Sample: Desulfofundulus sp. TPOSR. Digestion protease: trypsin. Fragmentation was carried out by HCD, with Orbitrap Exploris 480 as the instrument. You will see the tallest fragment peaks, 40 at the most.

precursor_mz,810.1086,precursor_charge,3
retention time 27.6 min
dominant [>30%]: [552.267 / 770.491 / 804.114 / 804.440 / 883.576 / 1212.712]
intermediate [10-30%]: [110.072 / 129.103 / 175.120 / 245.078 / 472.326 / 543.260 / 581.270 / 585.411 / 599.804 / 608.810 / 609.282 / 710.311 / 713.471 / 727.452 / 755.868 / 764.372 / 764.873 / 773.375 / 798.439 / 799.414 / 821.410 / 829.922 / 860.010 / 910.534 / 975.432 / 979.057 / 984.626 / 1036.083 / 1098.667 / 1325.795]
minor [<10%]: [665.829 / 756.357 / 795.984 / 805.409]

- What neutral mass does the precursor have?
  2427.304 Da, calculated as (m/z − 1.00728) × 3.

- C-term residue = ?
  Arginine, i.e. R.

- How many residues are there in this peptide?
  22 amino acid residues.

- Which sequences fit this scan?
  1. EDLNHTGAHKINNTIGQILLAR	confident

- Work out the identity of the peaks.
  175.120,y1
472.326,y4
585.411,y5
713.471,y6
770.491,y7
883.576,y8
984.626,y9
1098.667,y10
1212.712,y11
1325.795,y12
727.452,y13^2
795.984,y14^2
860.010,y16^2
910.534,y17^2
979.057,y18^2
1036.083,y19^2
245.078,b2
710.311,b6
975.432,b9
552.267,b10^2
608.810,b11^2
665.829,b12^2
773.375,b14^2
829.922,b15^2
543.260,b10-18^2
599.804,b11-18^2
764.372,b14-18^2
821.410,b15-17^2
804.114,prec-18^3
804.440,prec-17^3
110.072,imm(H)
764.873,b14-18^2 iso1